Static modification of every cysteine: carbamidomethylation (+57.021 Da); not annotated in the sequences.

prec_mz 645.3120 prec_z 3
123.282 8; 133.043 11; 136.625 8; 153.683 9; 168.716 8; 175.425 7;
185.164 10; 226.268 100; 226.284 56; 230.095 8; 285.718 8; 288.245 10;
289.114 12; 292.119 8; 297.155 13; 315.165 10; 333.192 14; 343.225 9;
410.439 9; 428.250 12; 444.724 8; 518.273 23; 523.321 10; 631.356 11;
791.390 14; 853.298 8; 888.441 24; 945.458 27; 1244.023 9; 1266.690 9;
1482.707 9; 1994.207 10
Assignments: C(cam) immonium (133.043), int(SNS) (289.114), int(LSN-H2O) (297.155), int(LSN) (315.165), y2 (333.192), b5 (428.250), y7 2+ (444.724), y4 (518.273), b6-H2O (523.321), y5 (631.356), y6 (791.390), y7 (888.441), y8 (945.458)
Peptide: IGGTVLSNSCGPCIGQWK, very likely, 90%
PTMs: only the fixed ones; Elemental formula: C82H132N24O26S2; Calculated mass: 1932.9186 Da; Error: -2.3 ppm; Cleavages seen: 7 of 17; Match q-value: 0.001; Species: Chlamydomonas reinhardtii; Stretches of unproven order: I1-V5, L6-C10, G15-Q16, W17-K18

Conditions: The study covers Synechocystis sp. PCC 6803 and Chlamydomonas reinhardtii. Sample conditions: extract: co-immunoprecipitation eluate, in-gel trypsin digest. Protease: trypsin. Fragmentation technique: HCD.